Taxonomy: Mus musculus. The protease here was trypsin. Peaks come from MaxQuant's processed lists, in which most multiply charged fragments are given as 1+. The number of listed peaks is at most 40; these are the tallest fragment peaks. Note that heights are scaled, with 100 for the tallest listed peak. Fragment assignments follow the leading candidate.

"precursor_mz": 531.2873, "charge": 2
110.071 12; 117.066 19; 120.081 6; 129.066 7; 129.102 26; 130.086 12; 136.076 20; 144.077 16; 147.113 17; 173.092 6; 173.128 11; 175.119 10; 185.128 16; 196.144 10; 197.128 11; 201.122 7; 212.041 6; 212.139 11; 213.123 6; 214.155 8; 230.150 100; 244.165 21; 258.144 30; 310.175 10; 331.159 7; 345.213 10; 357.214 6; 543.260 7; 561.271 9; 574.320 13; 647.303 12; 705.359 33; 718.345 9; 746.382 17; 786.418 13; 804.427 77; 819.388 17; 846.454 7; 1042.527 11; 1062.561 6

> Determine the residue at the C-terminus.
K = lysine.

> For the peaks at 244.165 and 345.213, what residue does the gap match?
gap=101.048; residue=threonine (T); residue mass=101.048

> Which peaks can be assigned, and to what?
147.113 -> y1 +K | 244.165 -> y2 +P | 345.213 -> y3 +T | 574.320 -> y5 +TQ | 705.359 -> y6 +M | 804.427 -> y7 +V | 258.144 -> b3 +GSI | 357.214 -> b4 +V | 129.102 -> y1-18 | 130.086 -> y1-17 | 786.418 -> y7-18 | 117.066 -> a2 | 230.150 -> a3 | 173.128 -> internal-SI-28 | 201.122 -> internal-SI | 331.159 -> internal-TQT

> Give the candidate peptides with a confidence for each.
GSIVMTQTPK [firm]

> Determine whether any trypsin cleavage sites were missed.
The peptide contains none.